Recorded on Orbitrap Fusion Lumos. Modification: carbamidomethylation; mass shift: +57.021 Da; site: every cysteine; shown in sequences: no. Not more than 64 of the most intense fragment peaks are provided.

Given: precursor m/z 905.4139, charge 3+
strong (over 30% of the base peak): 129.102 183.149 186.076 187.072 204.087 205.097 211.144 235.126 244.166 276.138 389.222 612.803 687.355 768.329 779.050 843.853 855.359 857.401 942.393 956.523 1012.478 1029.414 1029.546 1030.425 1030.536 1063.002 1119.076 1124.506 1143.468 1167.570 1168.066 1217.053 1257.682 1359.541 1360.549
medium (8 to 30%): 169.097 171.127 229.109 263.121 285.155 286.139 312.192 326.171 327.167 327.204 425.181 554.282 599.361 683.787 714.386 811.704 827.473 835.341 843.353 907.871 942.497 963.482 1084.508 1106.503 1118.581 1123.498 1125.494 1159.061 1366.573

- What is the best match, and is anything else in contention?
  M[Oxidation]KLPLDIDSPTQSENSSSSQQT[Phospho]PK
P(correct): 99%

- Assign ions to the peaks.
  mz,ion
244.166,y(2) +PK
425.181,y(3) +T[Phospho]
768.329,y(6) +SQQ
855.359,y(7) +S
942.393,y(8) +S
1143.468,y(10) +NS
1359.541,y(12) +SE
843.353,y(15)(2+) +PTQ
276.138,b(2) +M[Oxidation]K
389.222,b(3) +L
599.361,b(5) +PL
714.386,b(6) +D
827.473,b(7) +I
942.497,b(8) +D
129.102,y(1)-H2O
327.204,y(3)-H3PO4
204.087,y(3)-H2O(2+)
235.126,b(4)-NH3(2+)
286.139,SPT internal
326.171,PLD internal
327.167,PTQ internal
554.282,PLDID internal
843.853,y(15)(2+) M+1
1360.549,y(12) M+1

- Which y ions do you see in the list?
  y2, y3, y6, y7, y8, y10, y12 and y15.

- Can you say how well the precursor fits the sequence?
  The computed m/z is 905.4124; the error is therefore +1.7 ppm.